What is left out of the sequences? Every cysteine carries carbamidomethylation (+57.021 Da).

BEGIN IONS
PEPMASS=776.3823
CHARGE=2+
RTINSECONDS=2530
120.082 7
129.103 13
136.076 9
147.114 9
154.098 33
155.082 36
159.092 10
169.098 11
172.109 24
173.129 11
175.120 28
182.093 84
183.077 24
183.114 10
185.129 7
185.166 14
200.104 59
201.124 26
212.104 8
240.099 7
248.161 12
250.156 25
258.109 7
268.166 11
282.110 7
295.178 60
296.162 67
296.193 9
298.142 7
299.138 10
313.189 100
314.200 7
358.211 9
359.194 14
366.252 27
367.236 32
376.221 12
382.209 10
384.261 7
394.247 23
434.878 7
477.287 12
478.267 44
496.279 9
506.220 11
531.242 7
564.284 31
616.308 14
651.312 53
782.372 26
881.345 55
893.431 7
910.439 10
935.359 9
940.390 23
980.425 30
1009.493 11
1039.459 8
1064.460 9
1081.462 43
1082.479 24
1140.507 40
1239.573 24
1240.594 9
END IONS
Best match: QALVTVCESGMQTK
Probability correct: 99%
Chemical formula: C63H110N18O23S2; Backbone bonds with an ion: 10 of 13; Protein: Tumor necrosis factor ligand superfamily member 8 (TNFSF8, P32971); Position in protein: 171-184; Species: Homo sapiens; Residues the ladder does not order: Q1-A2, C7-E8, G10-M11
Fragment matches:
129.103 → y1-H2O
147.114 → y1
172.109 → a2
173.129 → VT-CO internal
182.093 → b2-H2O
183.077 → b2-NH3
183.114 → VT-H2O internal
185.129 → AL internal
200.104 → b2
201.124 → VT internal
248.161 → y2
295.178 → b3-H2O
296.162 → b3-NH3
313.189 → b3
358.211 → y3-H2O
359.194 → y3-NH3
376.221 → y3
394.247 → b4-H2O
496.279 → b5-NH3
564.284 → y5
651.312 → y6
940.390 → y8
1039.459 → y9
1140.507 → y10
1239.573 → y11

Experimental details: In terms of species, the sample is from Homo sapiens. Protease: trypsin. Fragmentation technique: HCD.